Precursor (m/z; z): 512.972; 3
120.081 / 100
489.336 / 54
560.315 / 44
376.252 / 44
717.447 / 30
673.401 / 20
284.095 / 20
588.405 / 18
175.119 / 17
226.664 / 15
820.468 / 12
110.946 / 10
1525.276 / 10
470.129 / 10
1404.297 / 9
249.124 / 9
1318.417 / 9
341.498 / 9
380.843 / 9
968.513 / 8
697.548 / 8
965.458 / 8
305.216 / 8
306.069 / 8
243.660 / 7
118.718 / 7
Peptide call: [TMTpro]-AIVEFLSNLAR
P(correct): 99%
Theoretical neutral mass: 1535.8996 Da; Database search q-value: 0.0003; From protein: Chromatin assembly factor 1 subunit B (CHAF1B, Q13112); Protein's organism: Homo sapiens; Neutral mass: 1535.894 Da
Labelled peaks: y1 = 175.119; y5 = 560.315; y6 = 673.401; y7 = 820.468; b1 = 376.252; b2 = 489.336; b3 = 588.405; b4 = 717.447; F immonium = 120.081; whole tag = 305.216

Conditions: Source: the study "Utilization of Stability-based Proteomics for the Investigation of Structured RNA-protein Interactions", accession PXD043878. The sample was obtained from Homo sapiens. The sample: strain: LNCaP; material: nuclear lysate. Digested with trypsin. Fragment spectra were generated by HCD and measured on Orbitrap Exploris 480.